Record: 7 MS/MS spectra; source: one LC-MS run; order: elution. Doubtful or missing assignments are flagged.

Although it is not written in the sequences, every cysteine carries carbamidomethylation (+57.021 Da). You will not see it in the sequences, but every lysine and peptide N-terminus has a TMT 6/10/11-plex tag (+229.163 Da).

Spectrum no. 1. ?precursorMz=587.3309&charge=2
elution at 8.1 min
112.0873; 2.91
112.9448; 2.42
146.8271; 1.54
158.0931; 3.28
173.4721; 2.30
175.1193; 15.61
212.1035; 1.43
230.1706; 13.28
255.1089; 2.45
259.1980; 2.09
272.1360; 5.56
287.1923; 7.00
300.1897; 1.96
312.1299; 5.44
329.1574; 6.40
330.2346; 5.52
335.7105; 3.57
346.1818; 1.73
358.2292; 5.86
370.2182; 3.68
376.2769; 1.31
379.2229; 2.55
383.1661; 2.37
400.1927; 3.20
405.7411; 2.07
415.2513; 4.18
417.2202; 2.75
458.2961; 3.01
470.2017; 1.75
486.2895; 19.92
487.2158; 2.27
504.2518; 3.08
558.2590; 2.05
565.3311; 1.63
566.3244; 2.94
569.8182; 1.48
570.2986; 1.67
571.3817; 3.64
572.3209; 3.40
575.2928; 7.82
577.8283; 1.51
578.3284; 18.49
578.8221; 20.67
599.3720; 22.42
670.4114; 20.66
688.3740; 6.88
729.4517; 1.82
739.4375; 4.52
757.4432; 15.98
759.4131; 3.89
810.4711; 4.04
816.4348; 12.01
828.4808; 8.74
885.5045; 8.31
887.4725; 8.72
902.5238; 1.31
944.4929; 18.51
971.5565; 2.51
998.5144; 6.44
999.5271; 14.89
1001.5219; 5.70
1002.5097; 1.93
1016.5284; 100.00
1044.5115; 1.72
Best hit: GAGAIASAGNR (prob. 99%)
Chemical formula: C45[13C]4H85N16[15N]O16
Share of listed intensity explained: 58%
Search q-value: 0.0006
Neutral mass: 1172.647 Da
Peak labels: 599.3720 b5; 578.8221 p-NH3++; 670.4114 b6; 486.2895 b4; 578.3284 p-H2O++; 757.4432 b7; 175.1193 y1; 230.1706 cleaved tag; 816.4348 y9; 828.4808 b8; 887.4725 y10; 885.5045 b9; 575.2928 y6; 287.1923 b1; 688.3740 y7; 329.1574 y3-NH3; 358.2292 b2; 272.1360 y2-NH3; 330.2346 a2; 739.4375 b7-H2O; 415.2513 b3; 810.4711 b8-H2O; 759.4131 y8; 571.3817 a5; 158.0931 y1-NH3; 400.1927 y4-NH3; 504.2518 y5; 458.2961 a4; 112.0873 imm(R-NH3); 417.2202 y4; 259.1980 a1; 558.2590 y6-NH3; 729.4517 a7; 346.1818 y3

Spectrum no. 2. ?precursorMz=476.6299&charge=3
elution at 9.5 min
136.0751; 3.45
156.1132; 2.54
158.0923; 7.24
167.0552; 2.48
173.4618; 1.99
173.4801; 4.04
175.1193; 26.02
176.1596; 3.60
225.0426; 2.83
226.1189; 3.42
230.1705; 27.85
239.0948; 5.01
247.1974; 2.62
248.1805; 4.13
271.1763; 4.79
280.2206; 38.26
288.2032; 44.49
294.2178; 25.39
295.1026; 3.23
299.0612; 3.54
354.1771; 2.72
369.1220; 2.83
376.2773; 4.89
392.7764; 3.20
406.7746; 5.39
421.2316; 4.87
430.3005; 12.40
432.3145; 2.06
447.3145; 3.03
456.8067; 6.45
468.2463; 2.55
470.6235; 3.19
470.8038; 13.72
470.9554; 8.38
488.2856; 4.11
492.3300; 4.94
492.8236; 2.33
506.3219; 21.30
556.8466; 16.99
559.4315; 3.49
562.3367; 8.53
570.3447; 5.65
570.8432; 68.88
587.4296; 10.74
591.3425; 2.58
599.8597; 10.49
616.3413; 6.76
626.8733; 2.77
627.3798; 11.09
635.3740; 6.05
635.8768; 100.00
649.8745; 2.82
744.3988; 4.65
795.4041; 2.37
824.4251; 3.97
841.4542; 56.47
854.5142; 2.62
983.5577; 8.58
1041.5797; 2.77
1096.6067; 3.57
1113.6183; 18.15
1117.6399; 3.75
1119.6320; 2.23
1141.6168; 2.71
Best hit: KPQQAELR (prob. 99%)
Chemical formula: C57[13C]8H112N16[15N]2O17
Share of listed intensity explained: 53%
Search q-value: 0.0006
Neutral mass: 1426.868 Da
Peak labels: 570.8432 b6++; 841.4542 y7; 288.2032 y2; 230.1705 cleaved tag; 175.1193 y1; 294.2178 b1++; 506.3219 b5++; 470.8038 b4++; 627.3798 b7++; 587.4296 b1; 470.9554 p-NH3+++; 158.0923 y1-NH3; 616.3413 y5; 406.7746 b3++; 421.2316 y7++; 271.1763 y2-NH3; 744.3988 y6; 488.2856 y4; 824.4251 y7-NH3; 559.4315 a1; 226.1189 int(PQ); 470.6235 p-H2O+++; 354.1771 int(PQQ)

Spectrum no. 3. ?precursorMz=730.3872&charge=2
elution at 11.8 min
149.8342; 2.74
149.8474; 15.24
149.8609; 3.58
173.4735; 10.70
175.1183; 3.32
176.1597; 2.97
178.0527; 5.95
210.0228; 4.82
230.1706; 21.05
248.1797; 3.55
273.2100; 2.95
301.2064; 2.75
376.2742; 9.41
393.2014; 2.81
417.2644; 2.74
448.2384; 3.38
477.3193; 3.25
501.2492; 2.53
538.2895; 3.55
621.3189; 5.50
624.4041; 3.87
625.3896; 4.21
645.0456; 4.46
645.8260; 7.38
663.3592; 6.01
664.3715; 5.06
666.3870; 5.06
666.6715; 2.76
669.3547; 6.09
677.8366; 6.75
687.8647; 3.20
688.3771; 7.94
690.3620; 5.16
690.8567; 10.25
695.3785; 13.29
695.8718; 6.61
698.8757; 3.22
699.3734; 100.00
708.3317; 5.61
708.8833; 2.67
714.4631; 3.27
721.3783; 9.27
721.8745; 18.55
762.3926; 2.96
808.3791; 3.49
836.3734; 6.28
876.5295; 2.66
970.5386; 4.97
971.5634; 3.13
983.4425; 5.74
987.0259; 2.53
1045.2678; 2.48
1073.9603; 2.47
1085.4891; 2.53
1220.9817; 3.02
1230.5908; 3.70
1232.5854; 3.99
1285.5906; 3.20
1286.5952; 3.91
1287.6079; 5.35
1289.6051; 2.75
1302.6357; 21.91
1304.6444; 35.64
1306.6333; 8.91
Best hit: M(diox)NSNQFTK (prob. 40%) / something unlisted (prob. 60%)
Neutral mass: 1458.760 Da
Peak labels: 230.1706 cleaved tag; 721.8745 p-NH3++; 376.2742 y1; 721.3783 p-H2O++; 836.3734 b5; 983.4425 b6; 708.3317 b4; 624.4041 y3; 808.3791 a5; 477.3193 y2; 393.2014 b1

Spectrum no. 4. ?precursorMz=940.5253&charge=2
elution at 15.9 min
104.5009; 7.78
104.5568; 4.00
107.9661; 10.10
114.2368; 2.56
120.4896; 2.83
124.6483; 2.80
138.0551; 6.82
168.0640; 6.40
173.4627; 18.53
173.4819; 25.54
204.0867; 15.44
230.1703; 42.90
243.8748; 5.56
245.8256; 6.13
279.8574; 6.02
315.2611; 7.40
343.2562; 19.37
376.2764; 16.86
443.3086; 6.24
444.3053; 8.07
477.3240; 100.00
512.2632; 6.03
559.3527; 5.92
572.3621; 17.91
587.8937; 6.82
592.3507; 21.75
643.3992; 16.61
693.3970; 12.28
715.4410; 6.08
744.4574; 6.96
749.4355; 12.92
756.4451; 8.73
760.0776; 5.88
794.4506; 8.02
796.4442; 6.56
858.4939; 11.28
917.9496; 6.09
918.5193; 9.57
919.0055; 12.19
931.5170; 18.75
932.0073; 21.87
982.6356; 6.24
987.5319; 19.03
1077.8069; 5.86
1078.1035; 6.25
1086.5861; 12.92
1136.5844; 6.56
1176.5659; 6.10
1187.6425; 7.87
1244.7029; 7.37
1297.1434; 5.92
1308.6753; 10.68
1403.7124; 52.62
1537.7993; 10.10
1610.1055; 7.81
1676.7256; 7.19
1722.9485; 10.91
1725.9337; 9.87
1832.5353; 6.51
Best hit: LTGAATGGEVTTN(deam)TK (prob. 99%)
Chemical formula: C74[13C]8H140N18[15N]2O29
Share of listed intensity explained: 61%
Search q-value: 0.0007
Taxon: Chlamydomonas reinhardtii
Neutral mass: 1879.036 Da
Peak labels: 477.3240 y2; 1403.7124 b13; 230.1703 cleaved tag; 932.0073 p-NH3++; 592.3507 y3; 343.2562 b1; 987.5319 b9; 931.5170 p-H2O++; 572.3621 b4; 376.2764 y1; 643.3992 b5; 1086.5861 b10; 693.3970 y4; 858.4939 b8; 1308.6753 y11; 1537.7993 y14; 444.3053 b2; 794.4506 y5; 1187.6425 b11; 315.2611 a1; 744.4574 b6; 1136.5844 y9

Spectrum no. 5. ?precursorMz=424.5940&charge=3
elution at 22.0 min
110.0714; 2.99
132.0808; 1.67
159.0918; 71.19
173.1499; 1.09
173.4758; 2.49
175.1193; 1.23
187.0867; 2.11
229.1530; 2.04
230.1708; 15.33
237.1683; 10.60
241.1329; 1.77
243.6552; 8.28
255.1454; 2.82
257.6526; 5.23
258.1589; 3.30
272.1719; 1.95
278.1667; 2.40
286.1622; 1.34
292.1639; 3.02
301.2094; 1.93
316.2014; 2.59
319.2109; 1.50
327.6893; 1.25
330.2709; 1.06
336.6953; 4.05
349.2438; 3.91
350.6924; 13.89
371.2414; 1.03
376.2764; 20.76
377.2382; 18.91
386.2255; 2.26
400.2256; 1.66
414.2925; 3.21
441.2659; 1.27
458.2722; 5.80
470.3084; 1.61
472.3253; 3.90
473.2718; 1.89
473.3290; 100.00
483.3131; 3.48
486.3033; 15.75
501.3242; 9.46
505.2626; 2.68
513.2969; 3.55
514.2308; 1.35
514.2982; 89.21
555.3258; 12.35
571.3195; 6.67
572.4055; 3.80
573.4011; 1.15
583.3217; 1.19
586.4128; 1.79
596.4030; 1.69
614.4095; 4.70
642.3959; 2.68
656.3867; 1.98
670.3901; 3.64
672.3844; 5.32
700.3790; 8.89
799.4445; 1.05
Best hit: ALSLTPSVPR via the M+2 peak (prob. 90%)
Chemical formula: C54[13C]4H101N14[15N]O16
Share of listed intensity explained: 33%
Neutral mass: 1270.760 Da (M+2 peak)
Peak labels: 473.3290 a3; 230.1708 cleaved tag; 555.3258 y5; 501.3242 b3; 458.2722 y4; 614.4095 b4; 483.3131 b3-H2O; 414.2925 b2; 255.1454 y2-NH3; 278.1667 y5++; 272.1719 y2; 301.2094 b1; 586.4128 a4; 596.4030 b4-H2O; 175.1193 y1; 371.2414 y3

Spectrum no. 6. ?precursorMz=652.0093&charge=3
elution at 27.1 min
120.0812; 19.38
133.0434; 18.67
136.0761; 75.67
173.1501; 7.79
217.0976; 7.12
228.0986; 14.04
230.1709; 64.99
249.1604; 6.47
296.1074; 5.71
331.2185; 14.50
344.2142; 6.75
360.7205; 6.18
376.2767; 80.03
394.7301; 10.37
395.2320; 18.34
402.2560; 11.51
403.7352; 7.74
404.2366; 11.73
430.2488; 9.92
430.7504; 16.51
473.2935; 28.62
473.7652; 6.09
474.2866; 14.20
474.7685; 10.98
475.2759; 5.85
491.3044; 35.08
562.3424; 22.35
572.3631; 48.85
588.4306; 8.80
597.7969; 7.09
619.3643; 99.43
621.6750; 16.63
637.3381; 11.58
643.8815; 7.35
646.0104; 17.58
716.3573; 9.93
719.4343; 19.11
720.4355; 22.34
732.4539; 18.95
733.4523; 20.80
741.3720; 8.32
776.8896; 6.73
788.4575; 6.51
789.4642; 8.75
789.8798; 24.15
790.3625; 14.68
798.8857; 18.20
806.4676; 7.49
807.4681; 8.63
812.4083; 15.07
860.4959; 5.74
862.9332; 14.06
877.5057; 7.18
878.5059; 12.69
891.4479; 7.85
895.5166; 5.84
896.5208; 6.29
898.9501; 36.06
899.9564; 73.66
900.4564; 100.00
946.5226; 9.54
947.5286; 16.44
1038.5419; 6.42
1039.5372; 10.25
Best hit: no confident match
Neutral mass: 1953.006 Da

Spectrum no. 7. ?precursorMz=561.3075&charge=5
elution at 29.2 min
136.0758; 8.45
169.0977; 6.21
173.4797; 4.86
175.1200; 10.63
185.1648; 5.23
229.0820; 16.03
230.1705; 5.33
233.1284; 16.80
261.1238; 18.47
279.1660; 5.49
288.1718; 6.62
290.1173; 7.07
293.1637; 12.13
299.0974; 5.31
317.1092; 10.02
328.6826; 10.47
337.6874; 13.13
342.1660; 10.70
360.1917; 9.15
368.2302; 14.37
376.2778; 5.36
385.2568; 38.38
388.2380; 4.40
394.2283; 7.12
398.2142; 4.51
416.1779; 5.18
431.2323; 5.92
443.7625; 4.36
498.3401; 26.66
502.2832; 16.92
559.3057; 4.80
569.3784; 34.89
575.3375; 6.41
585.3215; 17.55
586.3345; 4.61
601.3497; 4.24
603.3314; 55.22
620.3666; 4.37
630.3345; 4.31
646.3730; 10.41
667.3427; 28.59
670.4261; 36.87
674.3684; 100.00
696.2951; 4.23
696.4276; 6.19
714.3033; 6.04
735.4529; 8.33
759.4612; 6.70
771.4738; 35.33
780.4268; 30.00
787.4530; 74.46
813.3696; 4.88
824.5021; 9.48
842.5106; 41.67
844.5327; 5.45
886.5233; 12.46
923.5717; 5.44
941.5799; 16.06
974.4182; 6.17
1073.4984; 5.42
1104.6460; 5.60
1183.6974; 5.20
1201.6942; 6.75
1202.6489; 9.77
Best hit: TGNTALVGGSDPATGAPYVATTALPIR via the M+2 peak (prob. 99%)
Chemical formula: C120[13C]4H203N32[15N]O40
Share of listed intensity explained: 72%
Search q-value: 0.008
Neutral mass: 2801.501 Da (M+2 peak)
Peak labels: 674.3684 b5; 787.4530 b6; 603.3314 b4; 842.5106 y8; 385.2568 y3; 670.4261 y6; 771.4738 y7; 569.3784 y5; 498.3401 y4; 261.1238 int(PY); 585.3215 b4-H2O; 502.2832 b3; 233.1284 int(PY-CO); 941.5799 y9; 368.2302 y3-NH3; 886.5233 b7; 175.1200 y1; 646.3730 a5; 317.1092 int(GGSD); 824.5021 y8-H2O; 360.1917 int(PYV); 136.0758 imm(Y); 1201.6942 y11; 759.4612 a6; 575.3375 a4; 169.0977 int(PA); 431.2323 int(APYV); 1104.6460 y10; 923.5717 y9-H2O; 230.1705 cleaved tag; 388.2380 b2; 601.3497 y11++

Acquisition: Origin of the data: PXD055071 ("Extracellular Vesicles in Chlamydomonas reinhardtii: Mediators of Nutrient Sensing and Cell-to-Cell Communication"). Sample organism: Chlamydomonas reinhardtii. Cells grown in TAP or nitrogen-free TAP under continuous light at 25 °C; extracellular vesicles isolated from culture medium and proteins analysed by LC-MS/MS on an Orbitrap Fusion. The sample was digested using trypsin. Setup: Orbitrap Fusion, HCD.